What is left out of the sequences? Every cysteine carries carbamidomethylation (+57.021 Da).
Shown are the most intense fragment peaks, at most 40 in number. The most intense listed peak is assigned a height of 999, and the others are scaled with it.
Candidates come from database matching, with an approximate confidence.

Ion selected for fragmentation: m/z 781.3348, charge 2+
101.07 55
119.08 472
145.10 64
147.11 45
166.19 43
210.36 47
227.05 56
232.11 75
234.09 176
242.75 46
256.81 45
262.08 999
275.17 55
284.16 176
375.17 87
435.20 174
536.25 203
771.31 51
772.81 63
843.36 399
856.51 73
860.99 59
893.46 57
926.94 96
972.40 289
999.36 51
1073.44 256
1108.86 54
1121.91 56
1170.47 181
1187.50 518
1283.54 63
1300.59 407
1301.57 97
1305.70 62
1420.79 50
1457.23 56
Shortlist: {"TCINTEGSYTCQK": 0.99}
Modifications: only the fixed ones
Elemental formula: C62H100N18O25S2
Precursor mass error: +0.1 ppm
Protein match: Fibulin-1 (FBLN1, P23142)
Precursor neutral mass: 1560.655 Da
Interpreted peaks:
- y1 +K, 147.11
- y2 +Q, 275.17
- y3 +C, 435.20
- y4 +T, 536.25
- y7 +GSY, 843.36
- y8 +E, 972.40
- y9 +T, 1073.44
- y10 +N, 1187.50
- y11 +I, 1300.59
- b2 +TC, 262.08
- b3 +I, 375.17
- y10-NH3, 1170.47
- y11-NH3, 1283.54
- a2, 234.09
- prec-NH3++, 772.81
- imm Q, 101.07

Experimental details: The sample was sourced from Homo sapiens. The sample: fraction: 05. The spectra were recorded with HCD fragmentation.